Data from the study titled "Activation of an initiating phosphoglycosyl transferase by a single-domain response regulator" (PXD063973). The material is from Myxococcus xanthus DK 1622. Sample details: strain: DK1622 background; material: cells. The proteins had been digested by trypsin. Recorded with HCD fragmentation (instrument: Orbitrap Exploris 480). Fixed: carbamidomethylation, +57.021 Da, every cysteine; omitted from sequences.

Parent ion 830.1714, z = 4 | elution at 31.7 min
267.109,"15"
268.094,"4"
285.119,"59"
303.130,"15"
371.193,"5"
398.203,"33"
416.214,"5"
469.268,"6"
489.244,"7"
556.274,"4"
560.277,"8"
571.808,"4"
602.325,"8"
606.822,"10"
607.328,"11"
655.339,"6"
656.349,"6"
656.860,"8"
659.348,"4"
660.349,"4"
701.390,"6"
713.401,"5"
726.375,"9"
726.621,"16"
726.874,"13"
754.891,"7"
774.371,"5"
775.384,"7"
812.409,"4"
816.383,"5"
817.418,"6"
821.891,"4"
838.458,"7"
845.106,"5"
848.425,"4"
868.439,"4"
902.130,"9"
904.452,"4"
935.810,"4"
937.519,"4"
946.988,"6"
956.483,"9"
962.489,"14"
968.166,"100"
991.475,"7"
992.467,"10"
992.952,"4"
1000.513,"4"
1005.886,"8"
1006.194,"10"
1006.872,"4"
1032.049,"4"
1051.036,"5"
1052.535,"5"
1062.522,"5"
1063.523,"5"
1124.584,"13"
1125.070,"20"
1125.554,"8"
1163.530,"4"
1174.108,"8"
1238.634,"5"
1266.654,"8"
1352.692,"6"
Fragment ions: 285.119 b3-H2O; 303.130 b3; 371.193 PTTA internal; 398.203 b4-H2O; 416.214 b4; 469.268 y8(2+); 489.244 y4; 556.274 PTTAGQ internal; 602.325 y5; 701.390 y6; 726.375 y13(2+); 726.874 y13(2+) M+1; 754.891 y14(2+); 812.409 y15(2+); 838.458 y7; 868.439 y24(3+); 902.130 y25(3+); 935.810 y26(3+); 937.519 y8; 968.166 y27(3+); 1000.513 y18(2+); 1051.036 y19(2+); 1052.535 y9; 1124.584 y20(2+); 1125.070 b22-NH3(2+); 1174.108 y21(2+); 1266.654 y23(2+); 1352.692 y25(2+)
Putative peptide: NSTIPTTAGQVFTTFKDGQTGLDVHVLQGER
ID confidence: 99%
Modifications: none; Elemental formula: C144H229N41O49; Monoisotopic mass: 3316.6688 Da; Precursor error: -3.7 ppm; Bonds covered: 19 of 30; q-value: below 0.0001; Protein: Chaperone protein HscA homolog (hscA, Q1D2G2); Neutral mass: 3316.656 Da